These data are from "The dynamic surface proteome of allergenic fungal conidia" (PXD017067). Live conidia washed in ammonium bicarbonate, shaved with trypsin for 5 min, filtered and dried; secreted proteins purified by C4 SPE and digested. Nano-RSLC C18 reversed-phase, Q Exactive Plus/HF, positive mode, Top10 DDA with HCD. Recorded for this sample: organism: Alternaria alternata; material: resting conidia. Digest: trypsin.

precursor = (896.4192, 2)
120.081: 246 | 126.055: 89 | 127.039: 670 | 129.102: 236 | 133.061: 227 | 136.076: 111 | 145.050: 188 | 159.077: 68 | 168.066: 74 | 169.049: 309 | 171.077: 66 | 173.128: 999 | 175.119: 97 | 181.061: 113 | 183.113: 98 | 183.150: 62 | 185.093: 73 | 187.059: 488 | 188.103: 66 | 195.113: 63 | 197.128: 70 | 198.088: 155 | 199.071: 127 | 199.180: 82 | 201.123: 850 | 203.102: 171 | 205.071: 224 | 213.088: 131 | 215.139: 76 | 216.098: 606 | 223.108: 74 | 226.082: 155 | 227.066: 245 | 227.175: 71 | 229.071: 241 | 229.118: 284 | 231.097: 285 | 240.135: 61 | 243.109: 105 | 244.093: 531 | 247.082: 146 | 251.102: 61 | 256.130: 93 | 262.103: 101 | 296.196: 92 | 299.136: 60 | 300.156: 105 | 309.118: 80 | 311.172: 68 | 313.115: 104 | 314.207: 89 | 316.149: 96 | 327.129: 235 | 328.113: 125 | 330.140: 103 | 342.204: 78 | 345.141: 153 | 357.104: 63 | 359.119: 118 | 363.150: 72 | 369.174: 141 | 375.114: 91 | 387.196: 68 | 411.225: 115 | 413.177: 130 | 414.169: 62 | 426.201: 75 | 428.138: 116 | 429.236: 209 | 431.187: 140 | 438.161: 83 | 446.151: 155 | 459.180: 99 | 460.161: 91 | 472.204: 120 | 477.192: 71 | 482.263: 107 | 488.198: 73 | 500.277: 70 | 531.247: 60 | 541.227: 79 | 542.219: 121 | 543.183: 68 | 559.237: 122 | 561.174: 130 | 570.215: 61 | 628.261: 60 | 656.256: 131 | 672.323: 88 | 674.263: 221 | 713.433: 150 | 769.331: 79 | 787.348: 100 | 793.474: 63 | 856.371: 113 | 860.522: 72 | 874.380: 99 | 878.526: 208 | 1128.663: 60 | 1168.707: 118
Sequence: SILDAGDSDILSQNTEN
Chance of being right: 98%
Modified residues: none
Molecular formula: C72H118N20O33
Calculated monoisotopic mass: 1790.8170 Da
Mass error: +3.8 ppm
Cleavages seen: 10 of 16
Protein match: L30e-like protein (AA0117_g8318, A0A177DCE6)
Protein positions: 94-110
Measured neutral mass: 1790.824 Da
Fragment assignments:
ion	m/z
y1	133.061
y2	262.103
y3	363.150
y4	477.192
b2	201.123
b3	314.207
b4	429.236
b5	500.277
b7	672.323
b9	874.380
y2-18	244.093
y3-18	345.141
y4-18	459.180
y4-17	460.161
y6-18	674.263
y7-18	787.348
b2-18	183.113
b3-18	296.196
b4-18	411.225
b5-18	482.263
b9-18	856.371
a2	173.128
internal LDA	300.156
internal SDI	316.149
internal SQN	330.140
internal ILD	342.204
internal DAGD	359.119
internal GDSD	375.114
internal SQNT	431.187